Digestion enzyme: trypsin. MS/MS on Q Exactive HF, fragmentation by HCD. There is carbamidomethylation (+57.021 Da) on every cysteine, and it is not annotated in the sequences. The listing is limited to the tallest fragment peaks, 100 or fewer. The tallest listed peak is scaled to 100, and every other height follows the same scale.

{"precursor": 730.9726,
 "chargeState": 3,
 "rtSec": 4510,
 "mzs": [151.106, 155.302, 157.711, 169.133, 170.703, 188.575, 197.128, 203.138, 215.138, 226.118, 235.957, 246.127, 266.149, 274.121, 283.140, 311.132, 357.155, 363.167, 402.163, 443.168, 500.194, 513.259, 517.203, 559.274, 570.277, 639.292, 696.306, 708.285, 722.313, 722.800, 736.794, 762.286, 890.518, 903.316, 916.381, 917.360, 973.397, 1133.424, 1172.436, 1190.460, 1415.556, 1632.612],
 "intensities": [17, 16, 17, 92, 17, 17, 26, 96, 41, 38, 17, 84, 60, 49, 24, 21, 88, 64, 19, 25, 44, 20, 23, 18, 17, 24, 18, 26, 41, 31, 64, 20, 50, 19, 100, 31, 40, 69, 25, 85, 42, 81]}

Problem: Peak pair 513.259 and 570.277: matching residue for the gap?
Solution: The separation is 57.018, consistent with glycine (G) at residue mass 57.021.

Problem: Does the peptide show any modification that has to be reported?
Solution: No, there is none to report.

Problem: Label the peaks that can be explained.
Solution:
- y2, 203.138
- y3, 363.167
- b3, 226.118
- b6, 513.259
- b7, 570.277
- b10, 916.381
- b11, 973.397
- b12, 1133.424
- b13, 1190.460
- b15, 1415.556
- b17, 1632.612
- b13-H2O, 1172.436
- GPQ internal, 283.140
- CPV internal, 357.155
- CGPQ internal, 443.168

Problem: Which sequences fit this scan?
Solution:
1. APGSSLGCGEGCGPQGCPVCLA	0.99

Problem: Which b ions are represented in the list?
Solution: b3, b6, b7, b10, b11, b12, b13, b15 and b17.